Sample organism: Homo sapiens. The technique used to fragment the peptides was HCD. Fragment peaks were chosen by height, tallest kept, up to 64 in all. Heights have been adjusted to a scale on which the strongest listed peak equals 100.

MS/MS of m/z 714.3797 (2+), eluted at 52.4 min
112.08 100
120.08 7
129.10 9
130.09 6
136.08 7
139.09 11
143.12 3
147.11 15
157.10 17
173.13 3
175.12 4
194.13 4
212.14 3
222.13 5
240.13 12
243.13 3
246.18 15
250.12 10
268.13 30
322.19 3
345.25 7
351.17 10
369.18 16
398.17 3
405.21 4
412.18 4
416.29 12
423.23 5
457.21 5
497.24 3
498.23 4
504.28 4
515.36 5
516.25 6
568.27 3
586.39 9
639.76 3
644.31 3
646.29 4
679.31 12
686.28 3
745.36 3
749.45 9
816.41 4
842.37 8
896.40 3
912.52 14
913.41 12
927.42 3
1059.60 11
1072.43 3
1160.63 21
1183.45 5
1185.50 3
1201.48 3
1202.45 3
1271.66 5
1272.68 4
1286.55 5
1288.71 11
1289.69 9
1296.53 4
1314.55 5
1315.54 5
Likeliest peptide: (ac)-PQTFYYAVAVVK
Posterior probability: 99%
Precursor mass error: -3.4 ppm
Explained intensity: 72%
Observed mass: 1426.745 Da
Order not shown by the fragments: none
Assignments: a1 112.08 | immonium F 120.08 | y1-H2O 129.10 | y1-NH3 130.09 | immonium Y 136.08 | y1 147.11 | a2 240.13 | y2 246.18 | b2-H2O 250.12 | b2 268.13 | y3 345.25 | b3-H2O 351.17 | b3 369.18 | YYA internal 398.17 | YAVA internal 405.21 | y4 416.29 | YYAV internal 497.24 | b4-H2O 498.23 | y5 515.36 | b4 516.25 | y6 586.39 | b5 679.31 | y7 749.45 | b6 842.37 | y8 912.52 | b7 913.41 | y9 1059.60 | y10 1160.63 | y11-NH3 1271.66 | y11 1288.71